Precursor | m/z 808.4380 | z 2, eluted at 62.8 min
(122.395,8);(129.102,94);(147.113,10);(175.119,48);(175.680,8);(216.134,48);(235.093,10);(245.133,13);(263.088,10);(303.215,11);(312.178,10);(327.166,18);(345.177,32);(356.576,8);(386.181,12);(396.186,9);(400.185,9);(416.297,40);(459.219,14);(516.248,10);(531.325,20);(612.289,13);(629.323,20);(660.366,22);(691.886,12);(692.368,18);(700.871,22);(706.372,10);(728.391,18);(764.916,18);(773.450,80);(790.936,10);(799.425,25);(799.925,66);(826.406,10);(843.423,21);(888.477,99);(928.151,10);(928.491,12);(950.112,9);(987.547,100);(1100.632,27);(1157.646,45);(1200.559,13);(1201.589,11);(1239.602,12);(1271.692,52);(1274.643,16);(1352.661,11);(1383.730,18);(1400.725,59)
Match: SKENGLVDLEDLKR 0.99
Elemental formula: C68H118N20O25; Calculated mass: 1614.8577 Da; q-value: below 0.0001; Precursor neutral mass: 1614.861 Da; Order not fixed by the main ion series: none
Peak annotations: 987.547 is y8, 888.477 is y7, 773.450 is y6, 799.925 is precursor-NH3(2+), 1400.725 is y12, 1271.692 is y11, 216.134 is b2, 175.119 is y1, 1157.646 is y10, 416.297 is y3, 345.177 is b3, 1100.632 is y9, 799.425 is precursor-H2O(2+), 660.366 is y5, 700.871 is y12(2+), 843.423 is b8, 629.323 is b6, 531.325 is y4, 728.391 is b7, 764.916 is y13(2+), 327.166 is b3-H2O, 459.219 is b4, 1200.559 is b11, 303.215 is y2

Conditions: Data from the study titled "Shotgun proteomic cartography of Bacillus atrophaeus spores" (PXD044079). Species of origin: Bacillus atrophaeus ATCC 9372. Protease: trypsin. Data were collected on Q Exactive HF.